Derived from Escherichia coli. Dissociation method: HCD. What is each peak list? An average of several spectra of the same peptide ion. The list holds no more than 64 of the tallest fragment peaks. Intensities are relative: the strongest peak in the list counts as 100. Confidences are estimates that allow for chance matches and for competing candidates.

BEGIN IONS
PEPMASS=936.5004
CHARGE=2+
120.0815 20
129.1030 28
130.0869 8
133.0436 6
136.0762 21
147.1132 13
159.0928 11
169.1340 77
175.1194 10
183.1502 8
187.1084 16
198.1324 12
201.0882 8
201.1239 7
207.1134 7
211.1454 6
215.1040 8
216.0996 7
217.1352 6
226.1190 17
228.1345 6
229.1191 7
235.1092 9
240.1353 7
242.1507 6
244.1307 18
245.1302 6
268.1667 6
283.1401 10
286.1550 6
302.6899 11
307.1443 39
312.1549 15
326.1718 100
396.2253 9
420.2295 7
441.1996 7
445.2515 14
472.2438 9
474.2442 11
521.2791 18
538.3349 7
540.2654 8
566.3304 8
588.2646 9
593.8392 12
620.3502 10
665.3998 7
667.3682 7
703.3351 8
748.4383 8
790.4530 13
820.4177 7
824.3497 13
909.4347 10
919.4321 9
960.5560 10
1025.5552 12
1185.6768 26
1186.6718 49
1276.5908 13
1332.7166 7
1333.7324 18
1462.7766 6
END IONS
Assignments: 147.1132 [y1], 307.1443 [y2], 420.2295 [y3], 521.2791 [y4], 620.3502 [y5], 790.4530 [y7], 960.5560 [y9], 1185.6768 [y11], 1332.7166 [y12], 215.1040 [b2], 312.1549 [b3], 540.2654 [b5], 129.1030 [y1-H2O], 130.0869 [y1-NH3], 1333.7324 [b13-H2O], 187.1084 [a2], 228.1345 [int. GLG], 283.1401 [int. PQG], 326.1718 [int. PVE], 396.2253 [int. PQGL], 474.2442 [int. VTIC[Carbamidomethyl]], 566.3304 [int. PQGLGL], 120.0815 [imm(F)], 133.0436 [imm(C(cam))]
Rank 1: DVPVEFPQGLGLVTIC[Carbamidomethyl]K
Conf.: 0.99
Formula: C85H138N20O25S
Monoisotopic mass: 1870.9863 Da
Order not fixed by the main ion series: D1-V2, V4-E5, P7-Q8, G9-L10, G11-L12